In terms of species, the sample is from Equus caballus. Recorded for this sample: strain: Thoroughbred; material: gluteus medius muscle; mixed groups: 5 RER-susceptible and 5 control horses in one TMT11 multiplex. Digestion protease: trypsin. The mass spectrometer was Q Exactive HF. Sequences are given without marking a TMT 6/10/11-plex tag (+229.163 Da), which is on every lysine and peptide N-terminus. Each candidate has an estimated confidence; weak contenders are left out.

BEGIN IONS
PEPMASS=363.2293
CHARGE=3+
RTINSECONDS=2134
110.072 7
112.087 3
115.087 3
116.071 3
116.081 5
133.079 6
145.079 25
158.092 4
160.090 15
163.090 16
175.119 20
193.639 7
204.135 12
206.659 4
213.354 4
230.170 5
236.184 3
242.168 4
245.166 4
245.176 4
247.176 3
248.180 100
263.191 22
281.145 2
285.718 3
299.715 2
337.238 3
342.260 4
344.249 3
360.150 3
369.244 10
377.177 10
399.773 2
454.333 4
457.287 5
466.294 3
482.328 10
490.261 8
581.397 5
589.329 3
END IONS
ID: RLVISDR
Probability: 99%
Modifications: only the fixed ones | Monoisotopic mass: 1086.6712 Da | Precursor error: -4.7 ppm | Explained intensity: 25% | Bond coverage: 6 of 6 | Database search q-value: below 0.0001 | From protein: Adenylosuccinate synthetase isozyme 1 (ADSS1, A0A3Q2GSI4) | Residues: 149-155 | Species: Equus caballus
Labelled peaks: y1 +R = 175.12 | y3 +SD = 377.18 | y4 +I = 490.26 | y5 +V = 589.33 | b1^2 +R = 193.64 | b3^2 +LV = 299.72 | b5^2 +IS = 399.77 | b6^2 +D = 457.29 | y1-NH3 = 158.09 | y3-NH3 = 360.15 | b2-NH3 = 482.33 | b3-NH3 = 581.40 | imm(R-NH3) = 112.09 | tag ion = 230.17